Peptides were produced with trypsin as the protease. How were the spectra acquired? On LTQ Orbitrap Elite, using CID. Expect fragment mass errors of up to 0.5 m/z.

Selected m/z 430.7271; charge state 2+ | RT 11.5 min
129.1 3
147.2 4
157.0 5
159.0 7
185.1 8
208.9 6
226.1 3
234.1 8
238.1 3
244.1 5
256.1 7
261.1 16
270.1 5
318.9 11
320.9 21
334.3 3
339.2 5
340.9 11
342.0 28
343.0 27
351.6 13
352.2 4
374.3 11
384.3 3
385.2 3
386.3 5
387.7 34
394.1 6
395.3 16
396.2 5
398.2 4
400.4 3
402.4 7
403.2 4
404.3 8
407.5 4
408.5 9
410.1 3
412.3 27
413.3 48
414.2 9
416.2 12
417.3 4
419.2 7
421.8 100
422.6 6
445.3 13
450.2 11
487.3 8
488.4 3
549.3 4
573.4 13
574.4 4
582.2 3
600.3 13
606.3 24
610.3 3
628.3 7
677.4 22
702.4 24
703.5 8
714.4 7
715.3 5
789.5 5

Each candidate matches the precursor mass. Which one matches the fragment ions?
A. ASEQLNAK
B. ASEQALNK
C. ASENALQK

B, peptide ASEQALNK. Totals of matched b and y ions: 10 for A, 14 for B and 9 for C.

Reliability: 0.99
Assignments:
m/z 129.1: y1-H2O
m/z 147.2: y1
m/z 159.0: b2
m/z 261.1: y2
m/z 270.1: b3-H2O
m/z 374.3: y3
m/z 395.3: y7++
m/z 398.2: b4-H2O
m/z 416.2: b4
m/z 417.3: b4 iso1
m/z 421.8: precursor-H2O++
m/z 445.3: y4
m/z 487.3: b5
m/z 488.4: b5 iso1
m/z 573.4: y5
m/z 574.4: y5 iso1
m/z 600.3: b6
m/z 702.4: y6
m/z 703.5: y6 iso1
m/z 714.4: b7
m/z 789.5: y7